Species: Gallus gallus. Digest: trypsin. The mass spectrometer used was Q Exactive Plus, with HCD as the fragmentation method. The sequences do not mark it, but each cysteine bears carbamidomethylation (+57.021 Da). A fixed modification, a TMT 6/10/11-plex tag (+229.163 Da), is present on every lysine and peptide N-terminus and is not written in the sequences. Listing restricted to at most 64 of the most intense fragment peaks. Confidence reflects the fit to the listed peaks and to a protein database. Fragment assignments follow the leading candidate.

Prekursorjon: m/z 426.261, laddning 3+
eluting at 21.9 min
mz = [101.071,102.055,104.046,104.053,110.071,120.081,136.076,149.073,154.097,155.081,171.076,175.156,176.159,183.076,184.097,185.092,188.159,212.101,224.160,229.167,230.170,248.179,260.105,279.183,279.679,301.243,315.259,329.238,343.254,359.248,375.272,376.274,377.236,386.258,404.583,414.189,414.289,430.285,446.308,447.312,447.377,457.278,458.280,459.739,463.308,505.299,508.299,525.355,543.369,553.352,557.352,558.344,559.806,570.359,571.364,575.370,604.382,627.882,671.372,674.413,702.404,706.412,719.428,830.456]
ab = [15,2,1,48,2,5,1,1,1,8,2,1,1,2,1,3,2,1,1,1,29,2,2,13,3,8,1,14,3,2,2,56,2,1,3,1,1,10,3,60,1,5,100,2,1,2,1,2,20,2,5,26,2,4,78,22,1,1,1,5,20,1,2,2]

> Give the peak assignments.
376.274 y(1); 447.312 y(2); 224.160 y(2)^2; 575.370 y(3); 706.412 y(4); 329.238 b(1); 458.280 b(2); 571.364 b(3); 702.404 b(4); 830.456 b(5); 359.248 y(1)-17; 558.344 y(3)-17; 553.352 b(3)-18; 301.243 a(1); 430.285 a(2); 543.369 a(3); 674.413 a(4); 260.105 MQ internal; 101.071 imm(Q); 102.055 imm(E); 104.053 imm(M); 230.170 whole tag

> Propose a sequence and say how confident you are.
VELMQAK
Probability correct: 99%

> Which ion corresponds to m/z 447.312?
The ion y(2) gives the peak at m/z 447.312; it corresponds to the last 2 residues (AK), charge 1+.

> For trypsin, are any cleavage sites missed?
Count: 0.